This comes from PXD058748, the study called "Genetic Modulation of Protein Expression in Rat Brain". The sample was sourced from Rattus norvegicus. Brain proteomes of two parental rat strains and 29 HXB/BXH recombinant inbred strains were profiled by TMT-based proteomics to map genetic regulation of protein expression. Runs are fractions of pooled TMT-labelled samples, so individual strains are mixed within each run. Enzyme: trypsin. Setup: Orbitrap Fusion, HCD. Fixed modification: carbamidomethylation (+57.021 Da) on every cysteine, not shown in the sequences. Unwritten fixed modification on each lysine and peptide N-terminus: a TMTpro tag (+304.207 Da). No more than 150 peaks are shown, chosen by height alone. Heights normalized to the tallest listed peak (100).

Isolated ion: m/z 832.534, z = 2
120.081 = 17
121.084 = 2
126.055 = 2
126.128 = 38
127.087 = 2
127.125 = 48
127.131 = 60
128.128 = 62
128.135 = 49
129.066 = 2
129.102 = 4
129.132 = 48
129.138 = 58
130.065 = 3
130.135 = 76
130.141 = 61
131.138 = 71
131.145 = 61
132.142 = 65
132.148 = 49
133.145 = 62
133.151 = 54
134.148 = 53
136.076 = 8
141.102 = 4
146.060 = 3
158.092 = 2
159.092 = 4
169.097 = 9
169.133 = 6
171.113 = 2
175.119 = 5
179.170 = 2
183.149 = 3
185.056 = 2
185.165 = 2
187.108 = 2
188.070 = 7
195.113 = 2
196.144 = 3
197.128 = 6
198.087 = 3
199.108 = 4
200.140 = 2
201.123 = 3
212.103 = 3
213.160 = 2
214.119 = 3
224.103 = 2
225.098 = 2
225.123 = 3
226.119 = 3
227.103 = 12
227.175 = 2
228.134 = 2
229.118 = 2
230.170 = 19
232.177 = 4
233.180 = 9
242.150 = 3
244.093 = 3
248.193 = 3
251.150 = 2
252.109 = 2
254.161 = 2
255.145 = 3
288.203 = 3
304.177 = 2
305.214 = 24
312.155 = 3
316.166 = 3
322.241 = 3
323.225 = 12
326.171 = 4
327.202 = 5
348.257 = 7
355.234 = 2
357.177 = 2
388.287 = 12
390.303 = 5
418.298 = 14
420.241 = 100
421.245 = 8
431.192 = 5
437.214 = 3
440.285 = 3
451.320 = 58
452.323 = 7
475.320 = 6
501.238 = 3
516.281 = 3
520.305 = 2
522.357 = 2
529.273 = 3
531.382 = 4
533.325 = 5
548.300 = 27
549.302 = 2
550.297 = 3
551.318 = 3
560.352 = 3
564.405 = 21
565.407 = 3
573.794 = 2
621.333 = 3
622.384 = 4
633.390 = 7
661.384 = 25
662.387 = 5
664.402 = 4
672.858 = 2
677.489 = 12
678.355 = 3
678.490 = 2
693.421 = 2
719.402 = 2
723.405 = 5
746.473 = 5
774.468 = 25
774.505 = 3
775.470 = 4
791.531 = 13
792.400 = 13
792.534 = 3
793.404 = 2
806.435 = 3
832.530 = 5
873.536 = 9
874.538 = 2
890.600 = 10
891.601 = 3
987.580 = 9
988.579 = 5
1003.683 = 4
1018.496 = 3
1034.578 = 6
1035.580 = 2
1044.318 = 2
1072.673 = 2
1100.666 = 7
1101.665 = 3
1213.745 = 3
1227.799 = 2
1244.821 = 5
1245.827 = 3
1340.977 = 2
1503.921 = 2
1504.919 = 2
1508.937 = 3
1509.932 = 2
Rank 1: DQLIVNLLK
Match confidence: 99%
Alternative assignments: none
Modifications: only the fixed ones
Chemical formula: C64[13C]14H136N14[15N]4O20
Explained intensity: 79%
Cleavages seen: 8 of 8
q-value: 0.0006
Labelled peaks: 451.320 = y1; 564.405 = y2; 677.489 = y3; 791.531 = y4; 890.600 = y5; 1003.683 = y6; 1244.821 = y8; 420.241 = b1; 548.300 = b2; 661.384 = b3; 774.468 = b4; 873.536 = b5; 987.580 = b6; 1100.666 = b7; 1213.745 = b8; 774.505 = y4-NH3; 1227.799 = y8-NH3; 520.305 = a2; 633.390 = a3; 746.473 = a4; 1072.673 = a7; 832.530 = prec^2+; 185.165 = internal IV-CO; 200.140 = internal NL-CO; 213.160 = internal IV; 214.119 = internal VN; 227.175 = internal LI; 228.134 = internal NL; 242.150 = internal QL; 327.202 = internal IVN; 355.234 = internal QLI; 440.285 = internal LIVN; 305.214 = whole tag; 126.128 = tag reporter; 127.125 = tag reporter; 127.131 = tag reporter; 128.128 = tag reporter; 128.135 = tag reporter; 129.132 = tag reporter; 129.138 = tag reporter; 130.135 = tag reporter; 130.141 = tag reporter; 131.138 = tag reporter; 131.145 = tag reporter; 132.142 = tag reporter; 132.148 = tag reporter; 133.145 = tag reporter; 133.151 = tag reporter; 134.148 = tag reporter; 421.245 = b1 13C; 452.323 = y1 13C; 549.302 = b2 13C; 565.407 = y2 13C; 662.387 = b3 13C; 678.490 = y3 13C; 775.470 = b4 13C; 792.534 = y4 13C; 874.538 = b5 13C; 891.601 = y5 13C; 988.579 = b6 13C; 1101.665 = b7 13C; 1245.827 = y8 13C